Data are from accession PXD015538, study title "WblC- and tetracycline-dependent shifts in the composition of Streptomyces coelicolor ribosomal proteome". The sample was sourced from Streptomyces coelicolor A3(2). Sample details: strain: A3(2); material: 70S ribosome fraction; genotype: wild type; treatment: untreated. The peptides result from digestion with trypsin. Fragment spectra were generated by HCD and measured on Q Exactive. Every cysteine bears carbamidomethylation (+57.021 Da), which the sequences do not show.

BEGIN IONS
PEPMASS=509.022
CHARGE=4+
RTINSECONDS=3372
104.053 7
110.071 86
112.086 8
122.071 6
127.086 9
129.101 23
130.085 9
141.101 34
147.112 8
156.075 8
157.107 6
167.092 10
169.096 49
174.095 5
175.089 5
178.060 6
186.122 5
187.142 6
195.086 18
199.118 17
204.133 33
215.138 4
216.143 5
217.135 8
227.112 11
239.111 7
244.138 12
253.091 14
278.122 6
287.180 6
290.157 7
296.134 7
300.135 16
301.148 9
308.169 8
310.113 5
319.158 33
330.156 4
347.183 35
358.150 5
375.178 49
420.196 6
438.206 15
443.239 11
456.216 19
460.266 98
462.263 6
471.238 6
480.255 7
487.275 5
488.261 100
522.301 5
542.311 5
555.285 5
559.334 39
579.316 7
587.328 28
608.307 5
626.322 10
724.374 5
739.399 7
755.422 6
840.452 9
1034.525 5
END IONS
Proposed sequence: RSMIVPAMLGHTIAVHN(deam)GK 0.99
Modifications: deamidation on N17; Chemical formula: C88H149N27O24S2; Bond coverage: 14 of 18; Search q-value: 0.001; Observed mass: 2032.059 Da; Residues the ladder does not order: R1-S2, P6-A7, M8-L9, G10-H11
Explained peaks:
- 488.261: b(4)
- 460.266: a(4)
- 110.071: imm H
- 169.096: internal PA
- 375.178: b(3)
- 559.334: a(5)
- 347.183: a(3)
- 141.101: internal PA-CO
- 319.158: y(3)
- 204.133: y(2)
- 587.328: b(5)
- 129.101: y(1)-H2O
- 456.216: y(4)
- 195.086: internal GH
- 300.135: internal PAM
- 438.206: y(4)-H2O
- 253.091: internal HN(deam)
- 244.138: b(2)
- 227.112: b(2)-NH3
- 167.092: internal GH-CO
- 626.322: y(6)
- 301.148: y(3)-H2O
- 130.085: y(1)-NH3
- 840.452: y(8)
- 308.169: internal LGH
- 112.086: imm R-NH3
- 147.112: y(1)
- 104.053: imm M
- 480.255: y(9)-H2O++
- 296.134: internal GHT
- 739.399: y(7)
- 239.111: internal HT
- 471.238: b(4)-NH3
- 187.142: internal TI-CO
- 278.122: internal GHT-H2O
- 755.422: b(7)
- 358.150: b(3)-NH3
- 216.143: a(2)
- 555.285: y(5)
- 310.113: internal HN(deam)G
- 186.122: y(2)-H2O
- 1034.525: y(10)
- 215.138: internal TI